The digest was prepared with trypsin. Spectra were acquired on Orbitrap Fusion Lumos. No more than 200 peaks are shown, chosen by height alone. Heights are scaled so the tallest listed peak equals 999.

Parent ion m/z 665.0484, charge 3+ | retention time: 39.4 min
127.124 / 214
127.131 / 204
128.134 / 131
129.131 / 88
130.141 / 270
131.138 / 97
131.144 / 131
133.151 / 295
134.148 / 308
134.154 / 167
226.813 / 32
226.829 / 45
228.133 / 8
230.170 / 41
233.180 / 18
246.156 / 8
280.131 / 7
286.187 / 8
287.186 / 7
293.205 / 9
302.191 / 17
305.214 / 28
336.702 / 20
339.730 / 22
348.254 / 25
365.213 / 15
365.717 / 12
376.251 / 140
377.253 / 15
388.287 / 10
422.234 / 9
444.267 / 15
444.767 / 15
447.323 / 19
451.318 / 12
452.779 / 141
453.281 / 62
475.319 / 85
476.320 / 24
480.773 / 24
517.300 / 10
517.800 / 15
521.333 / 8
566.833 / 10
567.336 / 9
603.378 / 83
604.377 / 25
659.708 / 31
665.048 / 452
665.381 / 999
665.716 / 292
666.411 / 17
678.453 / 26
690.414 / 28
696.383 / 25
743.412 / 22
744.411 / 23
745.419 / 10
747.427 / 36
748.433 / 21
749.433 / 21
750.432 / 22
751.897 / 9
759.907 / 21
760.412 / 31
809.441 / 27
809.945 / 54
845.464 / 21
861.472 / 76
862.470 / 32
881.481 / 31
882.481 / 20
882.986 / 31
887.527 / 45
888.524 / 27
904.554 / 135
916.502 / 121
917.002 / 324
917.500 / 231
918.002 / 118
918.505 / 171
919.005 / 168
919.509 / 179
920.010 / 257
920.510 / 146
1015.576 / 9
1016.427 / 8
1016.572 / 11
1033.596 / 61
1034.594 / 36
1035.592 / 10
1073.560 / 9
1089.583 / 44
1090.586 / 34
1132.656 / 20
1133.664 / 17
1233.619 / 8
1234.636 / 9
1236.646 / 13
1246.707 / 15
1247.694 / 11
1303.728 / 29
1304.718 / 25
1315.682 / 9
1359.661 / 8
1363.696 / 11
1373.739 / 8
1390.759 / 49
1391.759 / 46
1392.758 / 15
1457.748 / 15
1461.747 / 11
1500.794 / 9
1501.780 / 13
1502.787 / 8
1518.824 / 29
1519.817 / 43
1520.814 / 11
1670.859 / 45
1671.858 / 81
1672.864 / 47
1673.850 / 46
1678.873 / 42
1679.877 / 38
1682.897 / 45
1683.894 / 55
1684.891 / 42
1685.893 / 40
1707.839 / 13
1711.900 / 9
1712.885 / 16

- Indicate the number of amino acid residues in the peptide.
  Number of residues: 13.

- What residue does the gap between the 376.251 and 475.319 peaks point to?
  The step is 99.068; valine (V) has residue mass 99.068 and matches it.

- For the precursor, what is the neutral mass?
  Neutral mass = 3 × (m/z − 1.00728) = 1992.123 Da.

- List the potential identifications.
  [TMTpro]-AVQSGNVEPEK[TMTpro]AR - 99%

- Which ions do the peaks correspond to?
  parent³⁺ 13C: 665.381
parent³⁺: 665.048
tag reporter: 134.148
tag reporter: 133.151
parent³⁺ 13C2: 665.716
tag reporter: 130.141
tag reporter: 127.124
tag reporter: 127.131
tag reporter: 134.154
y5²⁺: 452.779
b1: 376.251
y5: 904.554
tag reporter: 128.134
tag reporter: 131.144
tag reporter: 131.138
tag reporter: 129.131
b2: 475.319
b3: 603.378
b6: 861.472
y5²⁺ 13C: 453.281
y6: 1033.596
y10: 1390.759
y10 13C: 1391.759
y5-NH3: 887.527
b8: 1089.583
y11 13C: 1519.817
b5: 747.427
y6 13C: 1034.594
b8 13C: 1090.586
b6 13C: 862.470
y11²⁺ 13C: 760.412
y11: 1518.824
y9: 1303.728
tag ion: 305.214
b4: 690.414
y12²⁺: 809.441
y5-NH3 13C: 888.524
y3: 678.453
a1: 348.254
b3 13C: 604.377
b2 13C: 476.320
y3²⁺: 339.730
b5 13C: 748.433
y11²⁺: 759.907
y7: 1132.656
a2: 447.323
y7 13C: 1133.664
y8: 1246.707
y10 13C2: 1392.758
y5-NH3²⁺: 444.267
y5-NH3²⁺ 13C: 444.767
b1 13C: 377.253
y11-NH3: 1501.780
y11 13C2: 1520.814
y6-NH3: 1016.572
y7²⁺: 566.833
y6 13C2: 1035.592
y6²⁺: 517.300
y11-H2O: 1500.794
y6-H2O: 1015.576
b10: 1315.682
y7²⁺ 13C: 567.336
int. VQ: 228.133
y10-NH3: 1373.739
y11-NH3 13C: 1502.787
y2: 246.156

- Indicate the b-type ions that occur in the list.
  b1, b2, b3, b4, b5, b6, b8 and b10.

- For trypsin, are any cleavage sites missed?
  Yes, 1; the enzyme did not cut after K11.

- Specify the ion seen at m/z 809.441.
  At m/z 809.441 the ion is y12²⁺, which denotes the last 12 residues (VQSGNVEPEKAR), charge 2+.

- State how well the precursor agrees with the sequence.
  Theory gives m/z 665.0489; the error is then -0.8 ppm.